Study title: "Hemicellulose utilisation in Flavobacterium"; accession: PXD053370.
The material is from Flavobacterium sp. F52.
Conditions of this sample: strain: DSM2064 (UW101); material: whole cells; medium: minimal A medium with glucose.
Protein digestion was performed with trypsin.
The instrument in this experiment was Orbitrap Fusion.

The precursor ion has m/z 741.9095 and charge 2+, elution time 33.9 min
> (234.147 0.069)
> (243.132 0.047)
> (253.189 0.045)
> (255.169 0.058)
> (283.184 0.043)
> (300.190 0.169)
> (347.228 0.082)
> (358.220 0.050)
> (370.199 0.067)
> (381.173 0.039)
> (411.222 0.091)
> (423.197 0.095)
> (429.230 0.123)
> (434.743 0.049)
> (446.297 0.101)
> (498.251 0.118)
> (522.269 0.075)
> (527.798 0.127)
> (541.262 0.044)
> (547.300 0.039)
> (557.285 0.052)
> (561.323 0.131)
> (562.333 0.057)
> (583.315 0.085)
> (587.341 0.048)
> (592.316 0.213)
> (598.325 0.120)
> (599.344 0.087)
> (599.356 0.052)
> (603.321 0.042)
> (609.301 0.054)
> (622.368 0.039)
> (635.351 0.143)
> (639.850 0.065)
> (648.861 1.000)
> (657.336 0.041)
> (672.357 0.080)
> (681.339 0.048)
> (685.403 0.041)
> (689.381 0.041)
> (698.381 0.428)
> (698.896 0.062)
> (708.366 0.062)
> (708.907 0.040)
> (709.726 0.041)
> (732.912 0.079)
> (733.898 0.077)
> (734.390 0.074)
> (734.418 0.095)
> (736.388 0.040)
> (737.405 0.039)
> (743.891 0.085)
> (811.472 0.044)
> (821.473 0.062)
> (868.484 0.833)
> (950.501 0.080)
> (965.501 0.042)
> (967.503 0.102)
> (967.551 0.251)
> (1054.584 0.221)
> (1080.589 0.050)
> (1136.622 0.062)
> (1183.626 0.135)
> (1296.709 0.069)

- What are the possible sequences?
  1) SVLESVGIHDVLSK (prob. 0.99)

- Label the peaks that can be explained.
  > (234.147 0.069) y2
> (243.132 0.047) internal LE
> (253.189 0.045) unknown
> (255.169 0.058) unknown
> (283.184 0.043) unknown
> (300.190 0.169) b3
> (347.228 0.082) y3
> (358.220 0.050) unknown
> (370.199 0.067) unknown
> (381.173 0.039) unknown
> (411.222 0.091) b4-H2O
> (423.197 0.095) internal GIHD
> (429.230 0.123) b4
> (434.743 0.049) y8^2+
> (446.297 0.101) y4
> (498.251 0.118) b5-H2O
> (522.269 0.075) unknown
> (527.798 0.127) y10^2+
> (541.262 0.044) unknown
> (547.300 0.039) unknown
> (557.285 0.052) unknown
> (561.323 0.131) y5
> (562.333 0.057) unknown
> (583.315 0.085) y11-H2O^2+
> (587.341 0.048) unknown
> (592.316 0.213) y11^2+
> (598.325 0.120) unknown
> (599.344 0.087) unknown
> (599.356 0.052) unknown
> (603.321 0.042) unknown
> (609.301 0.054) unknown
> (622.368 0.039) unknown
> (635.351 0.143) unknown
> (639.850 0.065) y12-H2O^2+
> (648.861 1.000) y12^2+
> (657.336 0.041) unknown
> (672.357 0.080) b7
> (681.339 0.048) unknown
> (685.403 0.041) unknown
> (689.381 0.041) y13-H2O^2+
> (698.381 0.428) y6
> (698.896 0.062) unknown
> (708.366 0.062) unknown
> (708.907 0.040) unknown
> (709.726 0.041) unknown
> (732.912 0.079) precursor-H2O^2+
> (733.898 0.077) unknown
> (734.390 0.074) unknown
> (734.418 0.095) unknown
> (736.388 0.040) unknown
> (737.405 0.039) unknown
> (743.891 0.085) unknown
> (811.472 0.044) y7
> (821.473 0.062) unknown
> (868.484 0.833) y8
> (950.501 0.080) unknown
> (965.501 0.042) unknown
> (967.503 0.102) unknown
> (967.551 0.251) y9
> (1054.584 0.221) y10
> (1080.589 0.050) unknown
> (1136.622 0.062) unknown
> (1183.626 0.135) y11
> (1296.709 0.069) y12

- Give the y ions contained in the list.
  y2, y3, y4, y5, y6, y7, y8, y9, y10, y11 and y12.

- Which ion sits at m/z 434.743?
  You are looking at y8^2+ at m/z 434.743, which corresponds to the last 8 residues (GIHDVLSK), charge 2+.